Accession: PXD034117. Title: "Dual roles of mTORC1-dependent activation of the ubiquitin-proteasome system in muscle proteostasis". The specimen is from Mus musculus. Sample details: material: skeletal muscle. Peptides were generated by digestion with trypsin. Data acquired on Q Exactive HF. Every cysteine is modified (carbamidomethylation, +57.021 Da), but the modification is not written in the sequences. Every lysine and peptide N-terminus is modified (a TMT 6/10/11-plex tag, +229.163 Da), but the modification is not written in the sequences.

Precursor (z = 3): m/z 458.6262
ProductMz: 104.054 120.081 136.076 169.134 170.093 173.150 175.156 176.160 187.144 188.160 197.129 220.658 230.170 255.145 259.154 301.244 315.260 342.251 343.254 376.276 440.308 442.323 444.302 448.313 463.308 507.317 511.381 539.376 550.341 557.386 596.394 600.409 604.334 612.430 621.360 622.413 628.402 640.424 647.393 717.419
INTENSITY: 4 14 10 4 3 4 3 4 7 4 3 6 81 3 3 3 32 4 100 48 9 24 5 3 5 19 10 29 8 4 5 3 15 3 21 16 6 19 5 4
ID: IPVTLNMK - 0.99
Formula: C57[13C]8H114N12[15N]2O15S; Precursor error: +3.6 ppm; Share of listed intensity explained: 76%; Backbone bonds with an ion: 7 of 7; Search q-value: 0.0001; Protein: Acyl-protein thioesterase 2 (Lypla2, Q9WTL7); Precursor neutral mass: 1372.857 Da; Order taken from the database: none
Peak labels: 376.276 (y1), 507.317 (y2), 621.360 (y3), 343.254 (b1), 440.308 (b2), 539.376 (b3), 640.424 (b4), 604.334 (y3-NH3), 717.419 (y4-NH3), 622.413 (b4-H2O), 315.260 (a1), 511.381 (a3), 612.430 (a4), 169.134 (PV-CO internal), 197.129 (PV internal), 104.054 (immonium M), 230.170 (cleaved tag)